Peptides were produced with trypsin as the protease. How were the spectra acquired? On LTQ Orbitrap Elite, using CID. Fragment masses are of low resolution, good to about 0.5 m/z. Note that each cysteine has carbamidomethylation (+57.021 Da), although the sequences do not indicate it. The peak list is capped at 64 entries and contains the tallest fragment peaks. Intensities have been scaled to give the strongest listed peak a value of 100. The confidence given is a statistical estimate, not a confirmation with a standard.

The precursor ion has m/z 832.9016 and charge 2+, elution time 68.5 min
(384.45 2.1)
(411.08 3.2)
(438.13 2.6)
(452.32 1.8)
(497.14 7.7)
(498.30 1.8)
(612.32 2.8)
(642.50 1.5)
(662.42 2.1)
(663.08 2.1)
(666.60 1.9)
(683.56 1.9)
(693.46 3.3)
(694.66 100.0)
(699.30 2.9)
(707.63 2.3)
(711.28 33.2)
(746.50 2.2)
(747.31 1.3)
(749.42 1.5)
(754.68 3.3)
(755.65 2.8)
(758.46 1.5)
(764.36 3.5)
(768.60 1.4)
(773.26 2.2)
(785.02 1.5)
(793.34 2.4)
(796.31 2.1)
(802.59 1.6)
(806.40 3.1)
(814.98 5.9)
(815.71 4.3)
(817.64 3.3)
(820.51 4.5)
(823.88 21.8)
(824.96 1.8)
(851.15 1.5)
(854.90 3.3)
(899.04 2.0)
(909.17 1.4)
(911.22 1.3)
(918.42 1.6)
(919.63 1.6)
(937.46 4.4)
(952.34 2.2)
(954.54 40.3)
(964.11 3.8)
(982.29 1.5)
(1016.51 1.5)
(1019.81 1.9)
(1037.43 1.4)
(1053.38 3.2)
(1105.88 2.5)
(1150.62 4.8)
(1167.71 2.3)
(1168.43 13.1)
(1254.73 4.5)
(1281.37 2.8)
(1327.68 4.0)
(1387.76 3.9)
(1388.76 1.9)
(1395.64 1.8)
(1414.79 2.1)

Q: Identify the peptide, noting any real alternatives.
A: LGVNLPCSLPFESMT - 90%

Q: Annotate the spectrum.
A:
497.14  b5
498.30  b5 iso1
711.28  y6
806.40  y7-H2O
823.88  prec-H2O^2
937.46  b9-NH3
954.54  b9
1053.38  y9-H2O
1150.62  y10-H2O
1168.43  y10
1327.68  b12
1414.79  b13